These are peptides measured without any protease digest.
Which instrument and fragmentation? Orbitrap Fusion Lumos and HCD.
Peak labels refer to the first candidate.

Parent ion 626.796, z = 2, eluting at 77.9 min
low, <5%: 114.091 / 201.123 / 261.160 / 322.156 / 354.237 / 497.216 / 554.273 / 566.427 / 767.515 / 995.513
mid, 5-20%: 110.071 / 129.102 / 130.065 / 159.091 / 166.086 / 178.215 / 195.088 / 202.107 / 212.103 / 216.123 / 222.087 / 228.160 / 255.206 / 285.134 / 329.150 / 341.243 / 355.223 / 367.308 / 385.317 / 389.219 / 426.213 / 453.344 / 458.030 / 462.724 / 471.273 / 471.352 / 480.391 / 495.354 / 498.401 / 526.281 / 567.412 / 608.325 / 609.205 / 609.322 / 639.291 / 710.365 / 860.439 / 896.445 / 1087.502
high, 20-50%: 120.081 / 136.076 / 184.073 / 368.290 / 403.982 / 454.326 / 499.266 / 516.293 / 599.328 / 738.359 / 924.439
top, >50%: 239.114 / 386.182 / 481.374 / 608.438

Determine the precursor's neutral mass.
1251.577 Da. Working: subtract the proton mass 1.00728 from the m/z, then multiply by 2.

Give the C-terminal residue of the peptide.
F, phenylalanine.

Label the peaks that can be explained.
y1 +F 166.086
y2 +Y 329.150
b5 639.291
b6 +V 738.359
b7 +W 924.439
b7^2 462.724
b8 +Y 1087.502
y3-18 497.216
b7-64 860.439
a6 710.365
a7 896.445
imm. F 120.081
imm. Y 136.076
imm. W 159.091

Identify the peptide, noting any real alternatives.
RYAM[Oxidation]TVWYF - 0.98

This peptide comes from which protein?
Prolyl hydroxylase EGLN3 (EGLN3, Q9H6Z9), residues 205 to 213.

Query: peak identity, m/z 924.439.
The annotation at m/z 924.439 is b7, which stands for the first 7 residues (RYAMTVW), charge 1+.

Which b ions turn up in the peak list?
b5, b6, b7 and b8.